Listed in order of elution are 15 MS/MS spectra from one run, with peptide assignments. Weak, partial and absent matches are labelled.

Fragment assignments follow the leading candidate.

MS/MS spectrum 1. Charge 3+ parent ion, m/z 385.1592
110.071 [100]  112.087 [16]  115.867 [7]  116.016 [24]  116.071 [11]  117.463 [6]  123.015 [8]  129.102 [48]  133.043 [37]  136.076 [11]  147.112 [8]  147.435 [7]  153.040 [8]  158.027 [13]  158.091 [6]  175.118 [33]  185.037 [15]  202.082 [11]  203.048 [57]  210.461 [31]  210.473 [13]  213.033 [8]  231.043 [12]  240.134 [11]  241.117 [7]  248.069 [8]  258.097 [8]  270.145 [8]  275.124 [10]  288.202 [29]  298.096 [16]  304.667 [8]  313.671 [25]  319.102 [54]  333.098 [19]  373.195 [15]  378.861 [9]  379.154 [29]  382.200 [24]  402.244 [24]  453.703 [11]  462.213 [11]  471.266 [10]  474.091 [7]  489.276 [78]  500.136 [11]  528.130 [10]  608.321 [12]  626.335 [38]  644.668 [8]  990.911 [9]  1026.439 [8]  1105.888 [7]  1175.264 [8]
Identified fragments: [(175.12, "y1 +R"), (288.20, "y2 +I"), (402.24, "y3 +N"), (489.28, "y4 +S"), (626.34, "y5 +H"), (313.67, "y5^2+"), (382.20, "y6^2+ +H"), (462.21, "y7^2+ +C(+57.02)"), (231.04, "b2 +C(+39.99)S"), (528.13, "b4 +C(+57.02)H"), (333.10, "b5^2+ +H"), (158.09, "y1-NH3"), (471.27, "y4-H2O"), (608.32, "y5-H2O"), (304.67, "y5-H2O^2+"), (373.20, "y6-H2O^2+"), (453.70, "y7-NH3^2+"), (213.03, "b2-H2O"), (116.02, "a1"), (203.05, "a2"), (500.14, "a4"), (379.15, "precursor-H2O^3+"), (202.08, "internal SN"), (248.07, "internal SC(+57.02)"), (275.12, "internal HH"), (298.10, "internal C(+57.02)H"), (110.07, "H immonium"), (112.09, "R-NH3 immonium"), (133.04, "C(cam) immonium")]
ID: C(+39.99)SC(+57.02)HHSNIR - 0.75; or other - 0.25

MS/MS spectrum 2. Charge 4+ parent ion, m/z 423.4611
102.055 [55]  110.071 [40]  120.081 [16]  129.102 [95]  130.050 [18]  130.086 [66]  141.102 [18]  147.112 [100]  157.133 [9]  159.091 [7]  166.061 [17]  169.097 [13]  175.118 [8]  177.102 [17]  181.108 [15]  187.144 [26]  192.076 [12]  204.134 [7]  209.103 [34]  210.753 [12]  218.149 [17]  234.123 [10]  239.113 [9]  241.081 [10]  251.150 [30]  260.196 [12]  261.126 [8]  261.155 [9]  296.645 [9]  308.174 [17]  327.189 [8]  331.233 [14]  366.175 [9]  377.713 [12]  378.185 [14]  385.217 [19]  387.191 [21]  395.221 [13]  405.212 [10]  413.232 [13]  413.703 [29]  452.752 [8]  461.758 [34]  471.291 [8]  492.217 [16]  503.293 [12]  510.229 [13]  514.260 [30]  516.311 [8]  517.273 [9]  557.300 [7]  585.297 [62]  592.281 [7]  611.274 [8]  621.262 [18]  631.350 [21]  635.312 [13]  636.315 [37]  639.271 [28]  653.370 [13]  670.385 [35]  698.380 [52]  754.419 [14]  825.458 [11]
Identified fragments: [(147.11, "y1 +K"), (218.15, "y2 +A"), (331.23, "y3 +L"), (516.31, "y5 +NA"), (653.37, "y6 +H"), (327.19, "y6^2+"), (754.42, "y7 +T"), (377.71, "y7^2+"), (825.46, "y8 +A"), (413.23, "y8^2+"), (461.76, "y9^2+ +P"), (308.17, "y9^3+"), (251.15, "b2 +IH"), (366.18, "b3 +D"), (510.23, "b5 +GS"), (639.27, "b6 +E"), (129.10, "y1-H2O"), (130.09, "y1-NH3"), (452.75, "y9-H2O^2+"), (517.27, "y10-H2O^2+"), (492.22, "b5-H2O"), (621.26, "b6-H2O"), (611.27, "a6"), (592.28, "internal PATHNA"), (102.06, "E immonium"), (110.07, "H immonium")]
ID: IHDGSEEPATHNALAK via the M+1 peak - 0.99
Monoisotopic mass: 1688.8118 Da | Share of listed intensity explained: 49%

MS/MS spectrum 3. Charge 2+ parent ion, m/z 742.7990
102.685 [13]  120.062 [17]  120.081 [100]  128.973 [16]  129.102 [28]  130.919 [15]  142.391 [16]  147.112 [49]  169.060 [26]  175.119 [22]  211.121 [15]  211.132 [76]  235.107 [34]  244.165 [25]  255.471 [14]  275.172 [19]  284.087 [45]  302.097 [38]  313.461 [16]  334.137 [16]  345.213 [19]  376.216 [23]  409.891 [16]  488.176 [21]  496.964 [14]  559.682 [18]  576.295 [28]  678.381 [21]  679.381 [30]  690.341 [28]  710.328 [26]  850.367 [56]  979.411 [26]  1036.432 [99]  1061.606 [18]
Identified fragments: [(147.11, "y1 +K"), (275.17, "y2 +Q"), (576.30, "y5 +E(+14.02)AS"), (690.34, "y6 +N"), (850.37, "y7 +C(+57.02)"), (979.41, "y8 +E"), (1036.43, "y9 +G"), (302.10, "b3 +EGD"), (129.10, "y1-H2O"), (169.06, "b2-H2O"), (284.09, "b3-H2O"), (488.18, "b5-H2O"), (334.14, "internal FGE"), (120.08, "F immonium")]
ID: EGDFGEC(+57.02)NE(+14.02)ASQK - 0.65; or other - 0.35

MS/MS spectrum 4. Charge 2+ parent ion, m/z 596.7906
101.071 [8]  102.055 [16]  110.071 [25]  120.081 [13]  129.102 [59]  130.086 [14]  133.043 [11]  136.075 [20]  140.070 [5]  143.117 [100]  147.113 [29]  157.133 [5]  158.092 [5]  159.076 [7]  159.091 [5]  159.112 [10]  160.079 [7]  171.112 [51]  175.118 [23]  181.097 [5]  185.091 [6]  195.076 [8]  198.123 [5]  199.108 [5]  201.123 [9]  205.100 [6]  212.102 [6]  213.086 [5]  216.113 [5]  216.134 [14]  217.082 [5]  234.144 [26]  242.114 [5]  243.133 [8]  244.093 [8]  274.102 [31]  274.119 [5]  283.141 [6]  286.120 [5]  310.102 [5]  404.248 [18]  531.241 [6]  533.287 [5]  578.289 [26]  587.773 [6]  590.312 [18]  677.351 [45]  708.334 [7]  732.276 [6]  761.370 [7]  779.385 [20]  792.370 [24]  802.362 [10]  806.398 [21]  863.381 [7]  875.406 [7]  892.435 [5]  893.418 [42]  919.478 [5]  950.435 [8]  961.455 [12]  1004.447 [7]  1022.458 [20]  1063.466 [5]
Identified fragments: [(147.11, "y1 +K"), (234.14, "y2 +S"), (404.25, "y4 +GI"), (533.29, "y5 +E"), (590.31, "y6 +G"), (792.37, "y8 +DS"), (893.42, "y9 +T"), (1022.46, "y10 +E"), (171.11, "b2 +GL"), (129.10, "y1-H2O"), (130.09, "y1-NH3"), (216.13, "y2-H2O"), (875.41, "y9-H2O"), (1004.45, "y10-H2O"), (143.12, "a2"), (201.12, "internal IS"), (217.08, "internal TD"), (243.13, "internal LE"), (244.09, "internal GEG"), (274.10, "internal SGE"), (102.06, "E immonium")]
ID: GLETDSGEGISK - 0.99
Monoisotopic mass: 1191.5619 Da | Share of listed intensity explained: 55%

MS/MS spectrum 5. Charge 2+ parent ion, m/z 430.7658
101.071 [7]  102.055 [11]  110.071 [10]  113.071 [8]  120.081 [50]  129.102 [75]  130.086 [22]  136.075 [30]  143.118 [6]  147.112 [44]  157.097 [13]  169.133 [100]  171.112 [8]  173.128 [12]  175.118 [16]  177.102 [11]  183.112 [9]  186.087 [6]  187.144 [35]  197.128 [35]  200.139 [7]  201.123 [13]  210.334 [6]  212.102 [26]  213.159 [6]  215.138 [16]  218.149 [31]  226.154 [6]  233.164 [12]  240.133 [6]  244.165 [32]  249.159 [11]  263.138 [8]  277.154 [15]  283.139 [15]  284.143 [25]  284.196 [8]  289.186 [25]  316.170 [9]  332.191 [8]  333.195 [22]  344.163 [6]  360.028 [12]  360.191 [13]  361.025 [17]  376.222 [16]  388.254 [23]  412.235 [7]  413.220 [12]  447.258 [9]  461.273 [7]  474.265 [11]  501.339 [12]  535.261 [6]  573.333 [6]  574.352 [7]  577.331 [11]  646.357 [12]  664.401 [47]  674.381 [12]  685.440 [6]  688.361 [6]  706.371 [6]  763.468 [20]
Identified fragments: [(147.11, "y1 +K"), (218.15, "y2 +A"), (289.19, "y3 +A"), (388.25, "y4 +V"), (501.34, "y5 +I"), (664.40, "y6 +Y"), (763.47, "y7 +V"), (197.13, "b2 +PV"), (360.19, "b3 +Y"), (129.10, "y1-H2O"), (130.09, "y1-NH3"), (200.14, "y2-H2O"), (201.12, "y2-NH3"), (169.13, "a2"), (284.20, "internal IVA"), (376.22, "internal VYI"), (447.26, "internal YIVA"), (136.08, "Y immonium")]
ID: PVYIVAAK - 0.99
Monoisotopic mass: 859.5167 Da | Share of listed intensity explained: 48%

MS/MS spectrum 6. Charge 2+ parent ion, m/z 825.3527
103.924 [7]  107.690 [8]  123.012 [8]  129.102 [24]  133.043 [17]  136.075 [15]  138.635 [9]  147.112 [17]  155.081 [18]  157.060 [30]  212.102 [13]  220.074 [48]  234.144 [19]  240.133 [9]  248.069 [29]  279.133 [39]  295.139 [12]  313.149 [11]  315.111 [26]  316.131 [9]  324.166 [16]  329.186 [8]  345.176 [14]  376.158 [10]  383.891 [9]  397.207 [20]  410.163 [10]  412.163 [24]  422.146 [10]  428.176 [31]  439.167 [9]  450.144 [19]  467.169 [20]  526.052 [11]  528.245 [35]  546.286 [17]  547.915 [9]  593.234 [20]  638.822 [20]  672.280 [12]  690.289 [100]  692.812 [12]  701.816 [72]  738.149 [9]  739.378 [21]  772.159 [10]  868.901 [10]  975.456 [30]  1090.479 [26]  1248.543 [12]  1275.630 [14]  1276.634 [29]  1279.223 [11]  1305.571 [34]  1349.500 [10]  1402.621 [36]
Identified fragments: [(147.11, "y1 +K"), (234.14, "y2 +S"), (397.21, "y3 +Y"), (528.25, "y4 +M"), (975.46, "y8"), (1090.48, "y9 +N(+0.98)"), (1248.54, "y11 +GT"), (1305.57, "y12 +G"), (1402.62, "y13 +P"), (701.82, "y13^2+"), (248.07, "b2 +C(+57.02)S"), (129.10, "y1-H2O"), (692.81, "y13-H2O^2+"), (133.04, "a1"), (220.07, "a2"), (212.10, "internal PGG"), (313.15, "internal PGGT"), (428.18, "internal PGGTN(+0.98)"), (136.08, "Y immonium")]
ID: C(+57.02)SPGGTN(+0.98)GNYIMYSK - 0.98
Monoisotopic mass: 1648.6861 Da | Share of listed intensity explained: 44%

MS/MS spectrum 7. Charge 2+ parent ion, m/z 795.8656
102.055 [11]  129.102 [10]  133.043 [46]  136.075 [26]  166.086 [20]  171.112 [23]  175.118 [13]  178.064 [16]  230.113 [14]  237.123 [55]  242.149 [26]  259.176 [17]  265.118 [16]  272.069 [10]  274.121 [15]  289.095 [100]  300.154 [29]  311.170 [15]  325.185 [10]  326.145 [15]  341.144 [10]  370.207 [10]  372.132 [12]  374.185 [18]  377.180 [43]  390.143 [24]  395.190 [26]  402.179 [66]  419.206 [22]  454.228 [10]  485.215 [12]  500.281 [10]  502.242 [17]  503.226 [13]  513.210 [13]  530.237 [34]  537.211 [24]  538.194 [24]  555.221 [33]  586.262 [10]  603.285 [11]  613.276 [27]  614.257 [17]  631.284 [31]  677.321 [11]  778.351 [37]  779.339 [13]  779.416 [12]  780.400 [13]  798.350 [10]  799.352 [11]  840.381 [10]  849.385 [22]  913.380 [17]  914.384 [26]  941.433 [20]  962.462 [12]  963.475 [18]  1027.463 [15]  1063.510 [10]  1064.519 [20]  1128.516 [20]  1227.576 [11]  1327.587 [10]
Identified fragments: [(175.12, "y1 +R"), (798.35, "y7"), (913.38, "y8 +D"), (171.11, "b2 +LG"), (300.15, "b3 +E"), (849.39, "y8-CH4SO"), (962.46, "y9-CH4SO"), (1063.51, "y10-CH4SO"), (102.06, "E immonium"), (136.08, "Y immonium"), (799.35, "y7 isotope"), (914.38, "y8 isotope"), (1064.52, "y10-CH4SO isotope")]
ID: LGEYTIDQAYGGM(+15.99)R via the M+1 peak - 0.60; or other - 0.40

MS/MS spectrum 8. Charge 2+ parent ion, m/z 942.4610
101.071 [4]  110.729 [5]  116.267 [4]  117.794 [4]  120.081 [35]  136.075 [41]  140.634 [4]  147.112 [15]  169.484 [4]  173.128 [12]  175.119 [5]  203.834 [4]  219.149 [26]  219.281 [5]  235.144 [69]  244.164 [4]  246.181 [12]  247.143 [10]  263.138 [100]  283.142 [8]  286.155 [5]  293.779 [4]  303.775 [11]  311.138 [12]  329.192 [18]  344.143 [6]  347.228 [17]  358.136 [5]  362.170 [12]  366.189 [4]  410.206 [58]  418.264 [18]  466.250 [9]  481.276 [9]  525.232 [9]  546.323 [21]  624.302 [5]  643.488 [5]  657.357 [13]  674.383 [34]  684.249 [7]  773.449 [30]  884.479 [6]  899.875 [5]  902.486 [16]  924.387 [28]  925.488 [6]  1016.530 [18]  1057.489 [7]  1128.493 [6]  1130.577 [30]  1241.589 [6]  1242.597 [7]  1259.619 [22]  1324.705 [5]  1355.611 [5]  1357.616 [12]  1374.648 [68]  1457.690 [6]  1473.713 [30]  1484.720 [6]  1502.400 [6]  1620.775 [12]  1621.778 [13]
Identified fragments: [(147.11, "y1 +K"), (246.18, "y2 +V"), (347.23, "y3 +T"), (418.26, "y4 +A"), (546.32, "y5 +Q"), (674.38, "y6 +Q"), (773.45, "y7 +V"), (902.49, "y8 +E"), (1016.53, "y9 +N"), (1130.58, "y10 +N"), (1259.62, "y11 +E"), (1374.65, "y12 +D"), (1473.71, "y13 +V"), (1620.78, "y14 +F"), (263.14, "b2 +VY"), (410.21, "b3 +F"), (624.30, "b5 +VD"), (657.36, "y6-NH3"), (884.48, "y8-H2O"), (1242.60, "y11-NH3"), (1357.62, "y12-NH3"), (235.14, "a2"), (219.15, "internal FV-CO"), (247.14, "internal FV"), (283.14, "internal YF-CO"), (311.14, "internal YF"), (344.14, "internal VDE"), (358.14, "internal ENN"), (362.17, "internal FVD"), (525.23, "internal YFVD"), (101.07, "Q immonium"), (120.08, "F immonium"), (136.08, "Y immonium"), (1621.78, "y14 isotope")]
ID: VYFVDENNEVQQATVK via the M+1 peak - 0.99
Monoisotopic mass: 1881.9109 Da | Share of listed intensity explained: 79%

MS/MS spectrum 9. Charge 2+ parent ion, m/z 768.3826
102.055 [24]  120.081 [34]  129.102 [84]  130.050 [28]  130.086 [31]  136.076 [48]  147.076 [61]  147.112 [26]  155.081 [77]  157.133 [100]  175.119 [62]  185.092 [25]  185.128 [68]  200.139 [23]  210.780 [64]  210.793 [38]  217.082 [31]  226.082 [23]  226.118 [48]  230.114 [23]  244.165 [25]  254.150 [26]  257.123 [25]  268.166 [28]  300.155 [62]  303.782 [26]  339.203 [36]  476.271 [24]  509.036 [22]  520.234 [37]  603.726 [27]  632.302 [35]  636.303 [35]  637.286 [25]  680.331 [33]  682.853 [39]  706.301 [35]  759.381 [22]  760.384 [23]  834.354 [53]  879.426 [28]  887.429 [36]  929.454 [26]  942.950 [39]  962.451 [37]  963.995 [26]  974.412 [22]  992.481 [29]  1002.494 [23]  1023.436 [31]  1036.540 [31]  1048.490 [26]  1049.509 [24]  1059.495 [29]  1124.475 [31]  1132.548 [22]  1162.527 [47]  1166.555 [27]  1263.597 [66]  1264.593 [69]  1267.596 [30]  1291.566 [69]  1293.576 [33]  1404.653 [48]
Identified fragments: [(147.11, "y1 +K"), (476.27, "y4 +SLE"), (1036.54, "y10"), (1267.60, "y12 +AC(+57.02)"), (155.08, "b2 +GP"), (268.17, "b3 +I"), (339.20, "b4 +A"), (1059.50, "b11"), (129.10, "y1-H2O"), (130.09, "y1-NH3"), (102.06, "E immonium")]
ID: GPIAC(+57.02)GIM(+15.99)ATASLEK via the M+1 peak - 0.99
Monoisotopic mass: 1533.7531 Da | Share of listed intensity explained: 17%

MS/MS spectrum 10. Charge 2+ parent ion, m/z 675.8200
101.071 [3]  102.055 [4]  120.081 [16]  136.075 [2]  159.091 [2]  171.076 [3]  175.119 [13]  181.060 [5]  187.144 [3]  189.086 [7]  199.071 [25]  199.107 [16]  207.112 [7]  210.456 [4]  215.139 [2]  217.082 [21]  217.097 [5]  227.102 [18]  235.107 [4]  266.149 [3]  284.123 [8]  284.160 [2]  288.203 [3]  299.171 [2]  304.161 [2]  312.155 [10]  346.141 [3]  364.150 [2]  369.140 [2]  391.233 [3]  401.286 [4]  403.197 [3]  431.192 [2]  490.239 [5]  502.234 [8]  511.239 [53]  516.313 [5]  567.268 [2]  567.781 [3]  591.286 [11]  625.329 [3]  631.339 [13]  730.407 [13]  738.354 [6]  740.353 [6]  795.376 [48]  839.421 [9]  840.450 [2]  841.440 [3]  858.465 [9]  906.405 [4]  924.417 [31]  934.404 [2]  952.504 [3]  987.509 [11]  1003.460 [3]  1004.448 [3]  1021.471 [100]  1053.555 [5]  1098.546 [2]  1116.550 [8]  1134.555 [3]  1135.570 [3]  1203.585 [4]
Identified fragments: [(175.12, "y1 +R"), (304.16, "y2 +E"), (490.24, "y3 +W"), (591.29, "y4 +T"), (738.35, "y5 +F"), (795.38, "y6 +G"), (924.42, "y7 +E"), (1021.47, "y8 +P"), (511.24, "y8^2+"), (1134.56, "y9 +L"), (567.78, "y9^2+"), (217.08, "b2 +ES"), (906.41, "y7-H2O"), (1003.46, "y8-H2O"), (1004.45, "y8-NH3"), (502.23, "y8-H2O^2+"), (1116.55, "y9-H2O"), (1203.59, "y10-H2O"), (199.07, "b2-H2O"), (312.16, "b3-H2O"), (102.06, "a1"), (189.09, "a2"), (199.11, "internal PE-CO"), (227.10, "internal PE"), (284.12, "internal PEG"), (431.19, "internal PEGF"), (120.08, "F immonium"), (159.09, "W immonium")]
ID: ESLPEGFTWER - 0.75; or other - 0.25

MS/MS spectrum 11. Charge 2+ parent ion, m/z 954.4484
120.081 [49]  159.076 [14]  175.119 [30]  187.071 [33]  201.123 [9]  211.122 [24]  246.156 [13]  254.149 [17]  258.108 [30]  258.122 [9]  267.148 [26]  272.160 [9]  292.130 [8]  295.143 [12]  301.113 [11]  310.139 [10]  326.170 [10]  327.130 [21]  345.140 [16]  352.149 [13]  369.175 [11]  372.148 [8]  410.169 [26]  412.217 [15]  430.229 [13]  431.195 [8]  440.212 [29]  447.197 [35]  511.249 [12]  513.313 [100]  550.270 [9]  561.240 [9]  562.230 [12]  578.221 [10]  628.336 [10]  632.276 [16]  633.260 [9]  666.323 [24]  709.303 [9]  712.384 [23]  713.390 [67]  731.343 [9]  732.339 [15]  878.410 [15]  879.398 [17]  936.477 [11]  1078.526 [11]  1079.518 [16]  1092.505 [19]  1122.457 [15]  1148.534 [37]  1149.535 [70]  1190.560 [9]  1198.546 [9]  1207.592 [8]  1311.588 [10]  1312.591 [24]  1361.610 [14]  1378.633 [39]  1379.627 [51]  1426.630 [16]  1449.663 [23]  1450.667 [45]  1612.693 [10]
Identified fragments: [(310.14, "y2 +QY"), (447.20, "y3 +H"), (561.24, "y4 +N"), (632.28, "y5 +A"), (731.34, "y6 +V"), (878.41, "y7 +F"), (1078.53, "y9 +SL"), (1378.63, "y12 +GDQ"), (1449.66, "y13 +A"), (187.07, "b2 +GE"), (258.11, "b3 +A"), (345.14, "b4 +S"), (292.13, "y2-H2O"), (1361.61, "y12-NH3"), (327.13, "b4-H2O"), (440.21, "b5-H2O"), (511.25, "b6-H2O"), (159.08, "a2"), (254.15, "internal ASL-H2O"), (272.16, "internal ASL"), (301.11, "internal GDQ"), (372.15, "internal AGDQ"), (120.08, "F immonium"), (1379.63, "y12 isotope"), (1450.67, "y13 isotope")]
ID: GEASLAGDQSLFVANHQY via the M+1 peak - 0.35; or GEASLAGDQSLFVAN(+0.98)HQY - 0.30; or GEASLAGDQ(+0.98)SLFVANHQY - 0.15; or other - 0.20

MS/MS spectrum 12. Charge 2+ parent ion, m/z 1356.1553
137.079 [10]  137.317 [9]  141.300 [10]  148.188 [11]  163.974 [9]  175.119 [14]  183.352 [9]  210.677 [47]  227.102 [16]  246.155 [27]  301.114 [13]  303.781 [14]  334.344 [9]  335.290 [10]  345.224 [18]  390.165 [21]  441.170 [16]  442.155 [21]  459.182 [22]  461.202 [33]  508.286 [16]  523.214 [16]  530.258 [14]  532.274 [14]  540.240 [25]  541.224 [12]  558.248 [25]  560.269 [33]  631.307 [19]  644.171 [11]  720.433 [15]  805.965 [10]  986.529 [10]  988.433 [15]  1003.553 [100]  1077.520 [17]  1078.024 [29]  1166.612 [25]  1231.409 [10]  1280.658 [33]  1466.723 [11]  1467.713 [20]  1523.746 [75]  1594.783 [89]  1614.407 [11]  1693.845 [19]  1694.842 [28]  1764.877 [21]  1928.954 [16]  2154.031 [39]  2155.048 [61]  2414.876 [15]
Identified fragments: [(175.12, "y1 +R"), (246.16, "y2 +A"), (345.22, "y3 +V"), (508.29, "y4 +Y"), (720.43, "y6 +VL"), (1003.55, "y9 +PGE"), (1166.61, "y10 +Y"), (1280.66, "y11 +N"), (1466.72, "y13 +GE"), (1523.75, "y14 +G"), (1594.78, "y15 +A"), (1693.85, "y16 +V"), (1764.88, "y17 +A"), (2154.03, "y20 +PEY"), (1077.52, "y20^2+"), (459.18, "b5"), (558.25, "b6 +V"), (986.53, "y9-NH3"), (441.17, "b5-H2O"), (442.16, "b5-NH3"), (540.24, "b6-H2O"), (541.22, "b6-NH3"), (530.26, "a6"), (227.10, "internal PE"), (301.11, "internal N(+0.98)GQ"), (390.17, "internal PEY"), (461.20, "internal PEYA"), (560.27, "internal PEYAV"), (631.31, "internal PEYAVA"), (1078.02, "y20^2+ isotope"), (1694.84, "y16 isotope"), (2155.05, "y20 isotope")]
ID: ASN(+0.98)GQVPEYAVAGGENYPGEVLYVAR - 0.90
Monoisotopic mass: 2710.2875 Da | Share of listed intensity explained: 77%

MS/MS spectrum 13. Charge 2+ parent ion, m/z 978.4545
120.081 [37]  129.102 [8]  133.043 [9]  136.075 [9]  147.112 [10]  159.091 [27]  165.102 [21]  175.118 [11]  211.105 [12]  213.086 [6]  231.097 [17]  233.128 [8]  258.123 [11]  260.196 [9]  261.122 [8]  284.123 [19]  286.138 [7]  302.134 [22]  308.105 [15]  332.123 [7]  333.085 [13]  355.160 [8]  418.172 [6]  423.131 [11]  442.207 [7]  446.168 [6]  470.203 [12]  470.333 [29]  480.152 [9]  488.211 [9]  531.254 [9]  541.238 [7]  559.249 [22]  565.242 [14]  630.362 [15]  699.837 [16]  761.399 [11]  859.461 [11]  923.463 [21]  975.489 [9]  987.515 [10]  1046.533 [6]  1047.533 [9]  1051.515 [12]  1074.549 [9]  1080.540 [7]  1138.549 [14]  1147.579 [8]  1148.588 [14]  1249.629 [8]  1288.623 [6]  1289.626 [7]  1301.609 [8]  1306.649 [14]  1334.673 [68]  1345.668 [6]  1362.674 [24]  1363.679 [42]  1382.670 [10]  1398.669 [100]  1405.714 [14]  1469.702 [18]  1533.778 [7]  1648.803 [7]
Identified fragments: [(147.11, "y1 +K"), (260.20, "y2 +L"), (470.33, "y4 +PI"), (630.36, "y5 +C(+57.02)"), (761.40, "y6 +M"), (975.49, "y8 +DV"), (1046.53, "y9 +A"), (1147.58, "y10 +T"), (1362.67, "y13 +GGT"), (308.11, "b2 +FC(+57.02)"), (423.13, "b3 +D"), (480.15, "b4 +G"), (129.10, "y1-H2O"), (1288.62, "y12-NH3"), (286.14, "internal DGL"), (333.09, "internal C(+57.02)DG"), (446.17, "internal C(+57.02)DGL"), (120.08, "F immonium"), (133.04, "C(cam) immonium"), (1047.53, "y9 isotope"), (1148.59, "y10 isotope"), (1289.63, "y12-NH3 isotope"), (1363.68, "y13 isotope")]
ID: FC(+57.02)DGLGGTTADVMC(+57.02)PILK via the M+1 peak - 0.99
Monoisotopic mass: 1953.8998 Da | Share of listed intensity explained: 33%

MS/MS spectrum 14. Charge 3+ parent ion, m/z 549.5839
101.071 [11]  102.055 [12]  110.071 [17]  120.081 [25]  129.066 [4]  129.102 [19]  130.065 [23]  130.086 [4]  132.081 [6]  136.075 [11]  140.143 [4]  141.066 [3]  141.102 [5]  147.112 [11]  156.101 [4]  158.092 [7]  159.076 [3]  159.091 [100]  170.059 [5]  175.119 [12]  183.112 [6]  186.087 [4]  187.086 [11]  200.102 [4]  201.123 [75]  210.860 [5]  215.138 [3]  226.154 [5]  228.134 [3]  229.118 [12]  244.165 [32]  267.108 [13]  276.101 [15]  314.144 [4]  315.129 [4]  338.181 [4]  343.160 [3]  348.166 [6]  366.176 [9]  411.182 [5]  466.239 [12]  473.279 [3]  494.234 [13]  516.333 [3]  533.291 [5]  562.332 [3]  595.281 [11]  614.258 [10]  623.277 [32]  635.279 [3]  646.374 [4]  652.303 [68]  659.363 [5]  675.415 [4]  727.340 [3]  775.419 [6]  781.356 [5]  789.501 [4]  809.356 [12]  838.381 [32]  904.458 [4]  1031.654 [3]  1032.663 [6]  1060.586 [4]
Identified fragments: nothing assigned
ID: not identified

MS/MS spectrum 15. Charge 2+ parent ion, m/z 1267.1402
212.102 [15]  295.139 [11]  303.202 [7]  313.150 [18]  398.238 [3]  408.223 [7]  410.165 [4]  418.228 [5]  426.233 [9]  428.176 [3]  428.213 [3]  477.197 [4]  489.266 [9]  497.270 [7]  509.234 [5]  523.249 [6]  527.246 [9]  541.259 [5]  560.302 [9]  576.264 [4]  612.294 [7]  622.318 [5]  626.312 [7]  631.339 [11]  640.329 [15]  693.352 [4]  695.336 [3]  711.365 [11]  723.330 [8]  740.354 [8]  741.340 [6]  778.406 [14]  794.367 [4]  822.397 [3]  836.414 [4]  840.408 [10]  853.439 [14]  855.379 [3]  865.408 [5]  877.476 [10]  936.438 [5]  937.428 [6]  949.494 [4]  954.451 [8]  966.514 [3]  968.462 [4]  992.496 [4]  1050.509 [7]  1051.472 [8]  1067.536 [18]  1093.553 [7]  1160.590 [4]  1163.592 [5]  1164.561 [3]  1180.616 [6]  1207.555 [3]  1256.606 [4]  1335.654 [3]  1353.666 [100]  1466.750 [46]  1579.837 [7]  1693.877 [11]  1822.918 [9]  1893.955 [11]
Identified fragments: [(303.20, "y3 +GVK"), (418.23, "y4 +D"), (489.27, "y5 +A"), (560.30, "y6 +A"), (631.34, "y7 +A"), (778.41, "y8 +F"), (877.48, "y9 +V"), (992.50, "y10 +D"), (1093.55, "y11 +T"), (1256.61, "y12 +Y"), (1353.67, "y13 +P"), (1466.75, "y14 +L"), (1579.84, "y15 +I"), (1693.88, "y16 +N"), (1822.92, "y17 +E"), (1160.59, "y22^2+"), (711.37, "b7"), (840.41, "b8 +E"), (954.45, "b9 +N"), (1067.54, "b10 +I"), (1180.62, "b11 +L"), (1335.65, "y13-H2O"), (693.35, "b7-H2O"), (822.40, "b8-H2O"), (936.44, "b9-H2O"), (937.43, "b9-NH3"), (1050.51, "b10-NH3"), (1163.59, "b11-NH3"), (212.10, "internal NP"), (477.20, "internal PYTD"), (576.26, "internal PYTDV"), (723.33, "internal PYTDVF")]
ID: VNPN(+0.98)ALTENILPYTDVFAAADGVK - 0.70; or VN(+0.98)PNALTENILPYTDVFAAADGVK - 0.25
The fragments leave the site open.

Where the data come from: This one is from Actinia fragacea. Recorded for this sample: material: nematocysts; extract: SDT buffer protein extract, trypsin digest. The peptides result from digestion with trypsin. Measured on Q Exactive HF.